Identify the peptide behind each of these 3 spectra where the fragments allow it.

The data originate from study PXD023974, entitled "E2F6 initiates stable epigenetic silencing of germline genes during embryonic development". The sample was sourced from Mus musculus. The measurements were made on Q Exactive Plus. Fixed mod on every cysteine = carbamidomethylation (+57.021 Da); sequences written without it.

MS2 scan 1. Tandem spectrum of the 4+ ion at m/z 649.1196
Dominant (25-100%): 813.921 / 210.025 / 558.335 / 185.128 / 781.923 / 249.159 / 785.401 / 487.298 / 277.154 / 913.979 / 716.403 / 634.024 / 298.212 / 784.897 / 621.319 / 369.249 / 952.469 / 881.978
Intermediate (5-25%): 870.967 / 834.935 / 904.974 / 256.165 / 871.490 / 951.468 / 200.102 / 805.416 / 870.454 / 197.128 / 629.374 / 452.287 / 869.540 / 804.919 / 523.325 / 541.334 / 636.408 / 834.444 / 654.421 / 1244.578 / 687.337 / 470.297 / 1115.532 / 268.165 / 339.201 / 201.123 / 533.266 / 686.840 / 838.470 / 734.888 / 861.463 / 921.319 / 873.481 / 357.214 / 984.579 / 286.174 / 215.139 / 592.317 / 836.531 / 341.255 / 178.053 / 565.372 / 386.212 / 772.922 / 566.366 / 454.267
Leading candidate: IALALTAISLGTARPPPSM[+15.9949]SAAGLAAR
Confidence in the match: 98%
Also possible: none close
Peak annotations: b2 (185.128) | internal LT-H2O (197.128) | internal AAG (200.102) | internal IS (201.123) | internal LT (215.139) | internal ALA (256.165) | internal ALT-H2O (268.165) | internal ALT (286.174) | b3 (298.212) | a4 (341.255) | internal ALTA (357.214) | b4 (369.249) | internal GTAR (386.212) | y5 (487.298) | y6 (558.335) | b6-H2O (565.372) | y13²⁺ (621.319) | y7 (629.374) | b7-H2O (636.408) | b7 (654.421) | y8 (716.403) | y15²⁺ (734.888) | y17-CH4SO²⁺ (781.923) | y17-H2O²⁺ (804.919) | y17-H2O²⁺+i (805.416) | y17²⁺ (813.921) | y18-H2O²⁺ (861.463) | y19-CH4SO²⁺ (881.978) | y19-H2O²⁺ (904.974) | y19²⁺ (913.979)

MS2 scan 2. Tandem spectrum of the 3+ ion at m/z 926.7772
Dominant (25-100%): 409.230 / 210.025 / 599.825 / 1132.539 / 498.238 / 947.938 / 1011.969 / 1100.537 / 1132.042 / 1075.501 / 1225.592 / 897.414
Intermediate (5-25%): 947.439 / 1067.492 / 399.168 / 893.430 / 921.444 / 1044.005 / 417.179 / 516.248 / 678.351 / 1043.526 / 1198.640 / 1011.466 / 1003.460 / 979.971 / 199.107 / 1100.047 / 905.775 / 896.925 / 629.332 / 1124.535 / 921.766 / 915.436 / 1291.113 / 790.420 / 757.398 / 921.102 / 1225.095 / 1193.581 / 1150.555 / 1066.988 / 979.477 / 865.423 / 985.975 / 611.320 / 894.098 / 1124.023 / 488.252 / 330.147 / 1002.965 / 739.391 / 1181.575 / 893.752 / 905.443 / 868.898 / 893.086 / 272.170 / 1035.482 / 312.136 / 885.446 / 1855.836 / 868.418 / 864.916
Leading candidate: TPMSVLQQTGGSM[+15.9949]MDGPGPRIPDHPR
Confidence in the match: 60%
Also possible: TPMSVLQQTGGSMM[+15.9949]DGPGPRIPDHPR [40%]
The peaks do not settle the modification site.
Peak annotations under the best match: b2 (199.107) | y2 (272.170) | b3-H2O (312.136) | b3 (330.147) | b4-H2O (399.168) | y3 (409.230) | b4 (417.179) | a5 (488.252) | b5-H2O (498.238) | b5 (516.248) | y11²⁺ (599.825) | b6-H2O (611.320) | b6 (629.332) | b7-H2O (739.391) | b7 (757.398) | y17-CH4SO²⁺ (864.916) | y17-CH4SO²⁺+i (865.423) | b8 (885.446) | y25³⁺ (893.086) | y25³⁺+i (893.430) | y25³⁺+2i (893.752) | y25³⁺+3i (894.098) | y17²⁺ (896.925) | y17²⁺+i (897.414) | precursor-CH4SO³⁺ (905.443) | precursor-CH4SO³⁺+i (905.775) | y18-CH4SO²⁺ (915.436) | precursor-NH3³⁺ (921.102) | precursor-NH3³⁺+i (921.444) | precursor-NH3³⁺+2i (921.766) | y18²⁺ (947.439) | y18²⁺+i (947.938) | y19-CH4SO²⁺ (979.477) | y19-CH4SO²⁺+i (979.971) | y19-NH3²⁺ (1002.965) | y19-NH3²⁺+i (1003.460) | y19²⁺ (1011.466) | y19²⁺+i (1011.969) | b10 (1043.526) | y20-NH3²⁺ (1066.988) | y20-NH3²⁺+i (1067.492) | y20²⁺ (1075.501) | y21-CH4SO²⁺ (1100.047) | b11 (1100.537) | y21²⁺ (1132.042) | y21²⁺+i (1132.539) | y22²⁺ (1181.575) | y11 (1198.640) | y23²⁺ (1225.095) | y23²⁺+i (1225.592)

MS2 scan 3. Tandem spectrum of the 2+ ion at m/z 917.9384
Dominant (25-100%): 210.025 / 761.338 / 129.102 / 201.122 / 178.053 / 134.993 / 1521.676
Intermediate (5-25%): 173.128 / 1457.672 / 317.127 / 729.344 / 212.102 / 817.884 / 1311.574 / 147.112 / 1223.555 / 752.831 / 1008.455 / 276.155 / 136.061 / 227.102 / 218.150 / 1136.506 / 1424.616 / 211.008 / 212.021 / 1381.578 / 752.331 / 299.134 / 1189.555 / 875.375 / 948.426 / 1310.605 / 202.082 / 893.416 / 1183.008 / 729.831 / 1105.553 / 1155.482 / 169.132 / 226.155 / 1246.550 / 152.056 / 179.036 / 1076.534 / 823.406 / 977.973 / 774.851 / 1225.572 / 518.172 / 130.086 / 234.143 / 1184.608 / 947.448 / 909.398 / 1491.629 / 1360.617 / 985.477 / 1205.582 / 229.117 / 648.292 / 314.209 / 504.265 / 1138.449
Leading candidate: SLLPNSSQDELM[+15.9949]EVEK
Confidence in the match: 99%
Also possible: none close
Peak annotations: y1-H2O (129.102) | y1-NH3 (130.086) | y1 (147.112) | a2 (173.128) | b2 (201.122) | y2 (276.155) | internal PNS (299.134) | b3 (314.209) | y4 (504.265) | y13-CH4SO²⁺ (729.344) | y13-H2O²⁺ (752.331) | y13-NH3²⁺ (752.831) | y13²⁺ (761.338) | y14²⁺ (817.884) | y7 (893.416) | y8 (1008.455) | y9 (1136.506) | y10 (1223.555) | y12-CH4SO (1360.617) | y12 (1424.616) | y13-CH4SO (1457.672) | y13 (1521.676)